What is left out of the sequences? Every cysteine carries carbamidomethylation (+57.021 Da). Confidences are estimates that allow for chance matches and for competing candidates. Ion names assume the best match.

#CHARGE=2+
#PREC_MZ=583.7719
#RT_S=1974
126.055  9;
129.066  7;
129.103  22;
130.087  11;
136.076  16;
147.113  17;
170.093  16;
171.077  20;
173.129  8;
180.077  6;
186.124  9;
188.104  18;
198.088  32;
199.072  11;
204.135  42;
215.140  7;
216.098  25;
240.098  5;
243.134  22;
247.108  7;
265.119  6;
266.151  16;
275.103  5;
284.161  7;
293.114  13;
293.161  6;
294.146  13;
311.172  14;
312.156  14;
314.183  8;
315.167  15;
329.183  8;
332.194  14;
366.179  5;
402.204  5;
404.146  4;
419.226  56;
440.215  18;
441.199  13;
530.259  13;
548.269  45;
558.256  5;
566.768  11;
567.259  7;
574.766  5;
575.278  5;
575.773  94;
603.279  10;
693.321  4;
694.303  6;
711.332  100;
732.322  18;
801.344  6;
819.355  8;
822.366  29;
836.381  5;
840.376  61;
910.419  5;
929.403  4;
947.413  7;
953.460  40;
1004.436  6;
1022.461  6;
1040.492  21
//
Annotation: y1 at 147.11 | y7 at 910.42 | y1-H2O at 129.10 | y1-NH3 at 130.09 | b2-NH3 at 240.10 | p-H2O++ at 574.77 | imm. Y at 136.08
Top candidate: QQLQDDYEK (0.90)
Elemental formula: C49H75N13O20 | Mass error: +3.5 ppm | Share of listed intensity explained: 7% | Bonds covered: 2 of 8 | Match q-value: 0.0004 | Source protein: Kinesin-like protein (100144600, A1E129) | Residues: 745-753 | Taxon: Bombyx mori | Measured neutral mass: 1165.529 Da | Stretches of unproven order: L3-E8

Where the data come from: Sample from Bombyx mori. Proteins were proteolysed with trypsin. Fragment spectra were generated by HCD and measured on Orbitrap Exploris 480.